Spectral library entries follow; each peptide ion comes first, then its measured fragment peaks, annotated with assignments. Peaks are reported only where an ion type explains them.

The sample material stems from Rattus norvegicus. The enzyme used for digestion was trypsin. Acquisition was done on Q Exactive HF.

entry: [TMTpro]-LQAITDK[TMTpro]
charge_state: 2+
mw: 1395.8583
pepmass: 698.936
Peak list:
305.214/0.155 (intact tag)
313.187/0.016 (QAI internal)
390.304/0.115 (a1)
418.298/0.259 (b1)
451.320/0.286 (y1)
518.363/0.022 (a2)
546.358/0.245 (b2)
566.347/0.092 (y2)
589.399/0.040 (a3)
617.394/0.271 (b3)
667.395/0.259 (y3)
689.931/0.033 (parent-H2O++)
690.424/0.029 (parent-NH3++)
702.483/0.043 (a4)
730.478/0.255 (b4)
780.479/0.124 (y4)
831.526/0.079 (b5)
851.516/0.136 (y5)
946.553/0.204 (b6)
961.566/0.024 (y6-H2O)
962.547/0.052 (y6-NH3)
979.575/0.134 (y6)
1396.866/1.000 (parent)
$$$$
Posterior probability: 0.99

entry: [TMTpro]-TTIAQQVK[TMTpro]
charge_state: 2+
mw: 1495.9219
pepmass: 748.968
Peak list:
305.214/0.051 (intact tag)
328.162/0.010 (AQQ internal)
378.267/0.014 (a1)
406.262/0.080 (b1)
451.320/0.182 (y1)
489.299/0.021 (b2-H2O)
507.310/0.103 (b2)
550.388/0.104 (y2)
592.399/0.043 (a3)
602.383/0.025 (b3-H2O)
620.394/0.129 (b3)
661.420/0.022 (y3-NH3)
663.436/0.011 (a4)
678.447/0.093 (y3)
691.431/0.143 (b4)
739.963/0.033 (parent-H2O++)
788.495/0.013 (y4-H2O)
789.479/0.037 (y4-NH3)
791.495/0.021 (a5)
806.505/0.088 (y4)
819.489/0.137 (b5)
860.515/0.011 (y5-NH3)
877.542/0.154 (y5)
919.552/0.027 (a6)
947.548/0.179 (b6)
990.626/0.045 (y6)
1018.619/0.013 (a7)
1046.616/0.131 (b7)
1091.675/0.069 (y7)
1496.929/1.000 (parent)
$$$$
Posterior probability: 0.99

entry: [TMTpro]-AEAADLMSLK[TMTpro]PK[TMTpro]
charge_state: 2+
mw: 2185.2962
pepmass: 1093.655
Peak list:
305.214/0.168 (intact tag)
348.257/0.041 (a1)
376.251/0.175 (b1)
451.320/0.087 (y1)
505.294/0.219 (b2)
530.362/0.056 (y2-H2O)
548.373/1.000 (y2)
576.331/0.198 (b3)
633.426/0.050 (SLK[TMTpro] internal)
647.368/0.167 (b4)
762.395/0.658 (b5)
764.466/0.040 (MSLK[TMTpro] internal)
847.483/0.040 (a6)
875.479/0.438 (b6)
978.525/0.037 (a7)
980.675/0.344 (y3)
1006.519/0.411 (b7)
1075.541/0.144 (b8-H2O)
1178.642/0.035 (a9)
1180.791/0.283 (y5)
1188.626/0.183 (b9-H2O)
1206.637/0.128 (b9)
1311.832/0.166 (y6)
1424.916/0.275 (y7)
1539.943/0.104 (y8)
1610.945/0.068 (a10)
1638.938/0.905 (b10)
1682.017/0.087 (y10)
1811.058/0.038 (y11)
$$$$
Posterior probability: 0.99

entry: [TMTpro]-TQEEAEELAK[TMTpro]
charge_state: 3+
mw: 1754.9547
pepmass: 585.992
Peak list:
173.092/0.048 (EA-CO internal)
183.076/0.023 (EA-H2O internal)
201.087/0.194 (EA internal)
231.098/0.030 (EE-CO internal)
241.082/0.151 (EE-H2O internal)
259.092/0.187 (EE internal)
305.214/0.085 (intact tag)
312.119/0.042 (EEA-H2O internal)
330.130/0.073 (EEA internal)
406.262/0.150 (b1)
451.320/0.708 (y1)
506.327/0.022 (a2)
516.311/0.020 (b2-H2O)
522.357/0.943 (y2)
534.321/0.335 (b2)
635.373/0.049 (a3)
635.441/0.264 (y3)
646.336/0.025 (b3-NH3)
663.363/0.654 (b3)
746.472/0.035 (y4-H2O)
764.412/0.075 (a4)
764.484/0.119 (y4)
774.394/0.031 (b4-H2O)
775.380/0.031 (b4-NH3)
792.406/1.000 (b4)
835.447/0.048 (a5)
845.431/0.034 (b5-H2O)
863.443/0.550 (b5)
893.529/0.034 (y5)
964.490/0.039 (a6)
974.475/0.025 (b6-H2O)
992.485/0.352 (b6)
1093.533/0.043 (a7)
1103.517/0.023 (b7-H2O)
1121.529/0.349 (b7)
$$$$
Posterior probability: 0.99